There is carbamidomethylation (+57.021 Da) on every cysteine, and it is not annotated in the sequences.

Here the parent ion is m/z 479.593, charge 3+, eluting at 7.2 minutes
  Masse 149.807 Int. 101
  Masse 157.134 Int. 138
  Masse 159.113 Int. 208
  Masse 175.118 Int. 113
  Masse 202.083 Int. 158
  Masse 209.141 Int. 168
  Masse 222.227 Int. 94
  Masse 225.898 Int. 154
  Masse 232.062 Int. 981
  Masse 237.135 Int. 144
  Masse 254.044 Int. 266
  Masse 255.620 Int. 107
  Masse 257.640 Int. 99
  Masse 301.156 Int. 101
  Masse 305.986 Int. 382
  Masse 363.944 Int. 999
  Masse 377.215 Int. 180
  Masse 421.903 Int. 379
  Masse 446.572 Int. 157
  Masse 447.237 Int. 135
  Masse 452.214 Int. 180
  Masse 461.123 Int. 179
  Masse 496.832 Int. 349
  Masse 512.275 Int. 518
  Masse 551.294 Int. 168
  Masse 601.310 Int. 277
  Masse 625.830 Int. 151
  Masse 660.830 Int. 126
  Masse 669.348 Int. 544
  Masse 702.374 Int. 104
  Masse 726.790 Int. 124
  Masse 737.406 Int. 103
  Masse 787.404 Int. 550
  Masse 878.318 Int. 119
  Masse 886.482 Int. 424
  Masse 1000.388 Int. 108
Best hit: VSNLHVSVSHTTR
Confidence: 99%
Modifications: none
Elemental formula: C60H101N21O20
Monoisotopic mass: 1435.7532 Da
Explained intensity: 41%
Bond coverage: 11 of 12
Peak assignments:
mz,ion
159.113,a2
175.118,y1
257.640,y4²⁺
301.156,b3
377.215,y3
446.572,y12³⁺
512.275,y9²⁺
551.294,b5
601.310,y5
625.830,y11²⁺
660.830,y12-NH3²⁺
669.348,y12²⁺
737.406,b7
787.404,y7
886.482,y8

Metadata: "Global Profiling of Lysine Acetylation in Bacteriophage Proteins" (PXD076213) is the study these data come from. The study profiles lysine acetylation across the proteome of the Acinetobacter baumannii phage vB_AbaM_DLP3. It compares purified phage particles with phage-infected host cells sampled 15 minutes after infection, and tests several protein solubilisation methods (urea, RapiGest, deoxycholate) to improve coverage. Proteins were proteolysed with trypsin. These are HCD spectra acquired on Q Exactive HF.